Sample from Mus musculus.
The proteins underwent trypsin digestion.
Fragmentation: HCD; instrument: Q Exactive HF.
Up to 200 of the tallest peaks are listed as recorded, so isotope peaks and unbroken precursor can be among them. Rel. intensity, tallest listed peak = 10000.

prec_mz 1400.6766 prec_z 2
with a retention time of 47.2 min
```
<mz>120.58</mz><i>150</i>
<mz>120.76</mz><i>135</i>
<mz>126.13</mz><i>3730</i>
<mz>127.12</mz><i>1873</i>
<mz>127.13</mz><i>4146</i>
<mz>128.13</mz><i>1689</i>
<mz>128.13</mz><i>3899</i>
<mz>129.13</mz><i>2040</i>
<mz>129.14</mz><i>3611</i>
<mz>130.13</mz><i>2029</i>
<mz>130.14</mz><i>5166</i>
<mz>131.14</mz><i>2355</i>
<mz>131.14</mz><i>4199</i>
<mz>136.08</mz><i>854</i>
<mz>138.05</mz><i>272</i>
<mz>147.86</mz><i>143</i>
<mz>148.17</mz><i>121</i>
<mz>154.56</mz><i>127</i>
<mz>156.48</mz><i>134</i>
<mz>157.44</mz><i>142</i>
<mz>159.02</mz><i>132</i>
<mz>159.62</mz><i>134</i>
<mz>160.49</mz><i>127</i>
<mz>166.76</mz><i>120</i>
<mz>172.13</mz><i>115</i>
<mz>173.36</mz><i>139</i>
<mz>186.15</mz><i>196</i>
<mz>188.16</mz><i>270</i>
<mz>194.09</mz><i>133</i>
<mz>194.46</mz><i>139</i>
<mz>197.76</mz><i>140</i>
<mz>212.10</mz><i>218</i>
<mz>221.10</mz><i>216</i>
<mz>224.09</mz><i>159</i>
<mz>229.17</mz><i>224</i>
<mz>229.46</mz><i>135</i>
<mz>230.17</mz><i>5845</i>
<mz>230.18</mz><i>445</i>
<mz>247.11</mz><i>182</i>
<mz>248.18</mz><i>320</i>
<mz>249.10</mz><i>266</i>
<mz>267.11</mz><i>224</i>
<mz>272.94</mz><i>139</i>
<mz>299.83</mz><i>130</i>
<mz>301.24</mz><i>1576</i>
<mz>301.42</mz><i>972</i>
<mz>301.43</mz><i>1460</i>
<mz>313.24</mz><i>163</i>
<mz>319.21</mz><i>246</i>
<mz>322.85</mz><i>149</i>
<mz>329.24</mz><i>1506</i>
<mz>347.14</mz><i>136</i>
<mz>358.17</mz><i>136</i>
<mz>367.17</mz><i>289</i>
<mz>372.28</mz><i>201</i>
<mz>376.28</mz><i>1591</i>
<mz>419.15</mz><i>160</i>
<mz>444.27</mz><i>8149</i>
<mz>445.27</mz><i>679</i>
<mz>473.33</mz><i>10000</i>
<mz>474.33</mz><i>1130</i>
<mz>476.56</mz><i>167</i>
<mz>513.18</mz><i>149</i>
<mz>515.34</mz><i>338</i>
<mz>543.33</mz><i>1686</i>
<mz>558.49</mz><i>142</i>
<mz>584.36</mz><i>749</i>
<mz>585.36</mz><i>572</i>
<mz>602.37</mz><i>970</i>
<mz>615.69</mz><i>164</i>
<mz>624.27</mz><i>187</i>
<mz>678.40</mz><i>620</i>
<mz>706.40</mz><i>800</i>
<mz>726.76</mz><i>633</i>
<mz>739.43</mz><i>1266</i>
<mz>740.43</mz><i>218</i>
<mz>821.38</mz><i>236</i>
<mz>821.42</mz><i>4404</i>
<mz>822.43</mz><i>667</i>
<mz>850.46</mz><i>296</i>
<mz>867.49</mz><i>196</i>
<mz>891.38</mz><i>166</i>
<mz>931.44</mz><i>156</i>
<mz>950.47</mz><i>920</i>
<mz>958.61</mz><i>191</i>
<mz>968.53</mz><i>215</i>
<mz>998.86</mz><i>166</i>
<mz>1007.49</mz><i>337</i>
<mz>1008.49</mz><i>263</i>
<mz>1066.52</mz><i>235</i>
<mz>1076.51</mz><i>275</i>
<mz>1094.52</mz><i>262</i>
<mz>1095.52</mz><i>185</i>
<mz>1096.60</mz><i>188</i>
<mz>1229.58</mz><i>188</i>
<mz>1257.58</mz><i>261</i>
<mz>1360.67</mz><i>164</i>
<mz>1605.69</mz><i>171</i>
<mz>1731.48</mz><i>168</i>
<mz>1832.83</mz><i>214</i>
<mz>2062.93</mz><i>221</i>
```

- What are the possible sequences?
  #1 [+229.1629]-VDVYDEGSYTC[+57.0215]SVQTQHEPK[+229.1629]: 99%

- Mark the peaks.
  tag reporter at 126.13 | tag reporter at 127.12 | tag reporter at 127.13 | tag reporter at 128.13 | tag reporter at 128.13 | tag reporter at 129.13 | tag reporter at 129.14 | tag reporter at 130.13 | tag reporter at 130.14 | tag reporter at 131.14 | tag reporter at 131.14 | immonium Y at 136.08 | cleaved tag at 230.17 | int. HE-H2O at 249.10 | int. HE at 267.11 | a1+ at 301.24 | b1+ at 329.24 | int. C[+57.0215]SV at 347.14 | int. QTQ at 358.17 | int. TQH at 367.17 | y1+ at 376.28 | b2+ at 444.27 | b2+ isotope at 445.27 | y2+ at 473.33 | y2+ isotope at 474.33 | a3+ at 515.34 | b3+ at 543.33 | y3-H2O+ at 584.36 | y3-H2O+ isotope at 585.36 | y3+ at 602.37 | a4+ at 678.40 | b4+ at 706.40 | y4+ at 739.43 | y4+ isotope at 740.43 | b5+ at 821.42 | b5+ isotope at 822.43 | y5-NH3+ at 850.46 | y5+ at 867.49 | b6+ at 950.47 | y6+ at 968.53 | b7+ at 1007.49 | b7+ isotope at 1008.49 | a8+ at 1066.52 | b8-H2O+ at 1076.51 | b8+ at 1094.52 | b8+ isotope at 1095.52 | y7+ at 1096.60 | a9+ at 1229.58 | b9+ at 1257.58 | b12+ at 1605.69 | b14+ at 1832.83

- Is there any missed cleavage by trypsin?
  No missed sites.

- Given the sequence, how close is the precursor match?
  Calc. m/z 1400.6786, error -1.5 ppm.

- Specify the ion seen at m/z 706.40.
  Ion: b4+. m/z: 706.40. Corresponds to the first 4 residues (VDVY), charge 1+.

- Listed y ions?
  y1, y2, y3, y4, y5, y6 and y7.